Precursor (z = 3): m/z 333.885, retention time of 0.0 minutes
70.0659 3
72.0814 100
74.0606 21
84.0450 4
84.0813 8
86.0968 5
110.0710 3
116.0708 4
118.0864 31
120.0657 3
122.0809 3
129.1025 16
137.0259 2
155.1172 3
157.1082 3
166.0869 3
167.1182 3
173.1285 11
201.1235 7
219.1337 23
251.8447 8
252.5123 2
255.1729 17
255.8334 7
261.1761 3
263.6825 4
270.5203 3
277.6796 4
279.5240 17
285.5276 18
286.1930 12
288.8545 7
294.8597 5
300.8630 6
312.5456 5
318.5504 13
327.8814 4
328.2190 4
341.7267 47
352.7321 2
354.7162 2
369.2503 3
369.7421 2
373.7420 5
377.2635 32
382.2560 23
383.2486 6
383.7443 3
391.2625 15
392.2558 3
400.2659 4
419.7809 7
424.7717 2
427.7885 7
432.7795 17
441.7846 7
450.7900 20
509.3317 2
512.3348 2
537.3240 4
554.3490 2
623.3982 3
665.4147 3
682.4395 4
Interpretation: RRAGIKVTV (almost certain, 98%)
Modifications: none
Intensity explained: 53%
Backbone bonds with an ion: 5 of 8
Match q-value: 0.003
Taxon: Homo sapiens
Precursor neutral mass: 998.633 Da
Order not shown by the fragments: A3-I5
Assignments: 72.0814 immonium V, 74.0606 immonium T, 84.0813 immonium K-NH3, 86.0968 immonium L/I, 118.0864 y1+, 157.1082 b2++, 201.1235 y2-H2O+, 219.1337 y2+, 277.6796 b5++, 327.8814 p-H2O+++, 328.2190 p-H2O+++ isotope, 341.7267 b6++, 382.2560 b7-H2O++, 391.2625 b7++, 432.7795 b8-H2O++, 441.7846 b8++, 537.3240 b5-NH3+, 554.3490 b5+, 665.4147 b6-NH3+, 682.4395 b6+

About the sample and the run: The sample was obtained from Homo sapiens. Recorded for this sample: material: kidney tumour tissue; clinical group: renal cell carcinoma; extract: HLA class I immunopeptides (W6/32 immunoprecipitation); fraction: 1. The peptides under study were measured in the absence of a protease digestion step. The mass spectrometer was Q Exactive HF.